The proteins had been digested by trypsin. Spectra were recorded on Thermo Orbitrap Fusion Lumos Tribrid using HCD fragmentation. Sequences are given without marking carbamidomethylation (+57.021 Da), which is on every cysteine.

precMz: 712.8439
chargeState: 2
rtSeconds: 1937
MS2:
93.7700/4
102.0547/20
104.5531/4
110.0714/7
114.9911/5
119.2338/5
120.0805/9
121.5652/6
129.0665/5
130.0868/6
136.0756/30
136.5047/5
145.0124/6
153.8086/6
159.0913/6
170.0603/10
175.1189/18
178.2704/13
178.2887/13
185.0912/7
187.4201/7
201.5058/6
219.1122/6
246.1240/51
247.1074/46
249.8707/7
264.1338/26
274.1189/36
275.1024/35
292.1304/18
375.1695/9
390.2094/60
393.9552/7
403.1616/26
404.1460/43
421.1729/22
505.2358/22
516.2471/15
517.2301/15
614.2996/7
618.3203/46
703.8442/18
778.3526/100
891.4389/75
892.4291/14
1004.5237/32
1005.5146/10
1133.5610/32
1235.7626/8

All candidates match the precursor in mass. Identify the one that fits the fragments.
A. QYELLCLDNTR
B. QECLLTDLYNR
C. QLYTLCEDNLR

Option A: QYELLCLDNTR.

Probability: 99%
Assigned peaks: 102.0547 is E immonium, 136.0756 is Y immonium, 175.1189 is y1, 264.1338 is a2, 274.1189 is b2-H2O, 275.1024 is b2-NH3, 292.1304 is b2, 390.2094 is y3, 403.1616 is b3-H2O, 404.1460 is b3-NH3, 421.1729 is b3, 505.2358 is y4, 516.2471 is b4-H2O, 517.2301 is b4-NH3, 618.3203 is y5, 703.8442 is precursor-H2O++, 778.3526 is y6, 891.4389 is y7, 1004.5237 is y8, 1133.5610 is y9